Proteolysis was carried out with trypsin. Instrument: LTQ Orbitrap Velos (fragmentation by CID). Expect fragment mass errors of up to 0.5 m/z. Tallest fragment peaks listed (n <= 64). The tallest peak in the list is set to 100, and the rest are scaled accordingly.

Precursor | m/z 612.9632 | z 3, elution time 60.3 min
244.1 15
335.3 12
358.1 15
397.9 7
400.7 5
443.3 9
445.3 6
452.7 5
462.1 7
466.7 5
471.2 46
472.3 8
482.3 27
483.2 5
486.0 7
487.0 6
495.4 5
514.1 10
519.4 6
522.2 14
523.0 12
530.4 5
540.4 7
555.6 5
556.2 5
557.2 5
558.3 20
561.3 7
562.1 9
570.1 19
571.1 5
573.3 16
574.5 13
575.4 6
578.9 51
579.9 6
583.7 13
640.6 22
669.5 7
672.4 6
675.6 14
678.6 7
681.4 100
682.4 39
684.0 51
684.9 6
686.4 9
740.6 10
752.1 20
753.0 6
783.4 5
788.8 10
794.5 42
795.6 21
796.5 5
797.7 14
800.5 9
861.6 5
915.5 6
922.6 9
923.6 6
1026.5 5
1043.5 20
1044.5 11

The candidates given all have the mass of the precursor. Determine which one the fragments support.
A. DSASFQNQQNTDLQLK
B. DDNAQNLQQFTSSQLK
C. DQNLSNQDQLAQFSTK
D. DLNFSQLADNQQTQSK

C, peptide DQNLSNQDQLAQFSTK.

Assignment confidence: 99%
Annotation:
  681.4 y6
  578.9 b10++
  684.0 y12++
  471.2 b4
  794.5 y7
  682.4 y6 13C
  482.3 y4
  640.6 y11++
  1043.5 b9
  752.1 b13++
  558.3 b5
  358.1 b3
  244.1 b2
  522.2 b9++
  797.7 y14++
  583.7 y10++
  335.3 y3
  1044.5 b9 13C
  740.6 y13++
  800.5 b7
  922.6 y8
  472.3 b4 13C
  397.9 y7++
  540.4 b5-H2O
  923.6 y8 13C
  915.5 b8
  519.4 y9++
  672.4 b6
  483.2 y4 13C
  783.4 b7-NH3
  861.6 y15++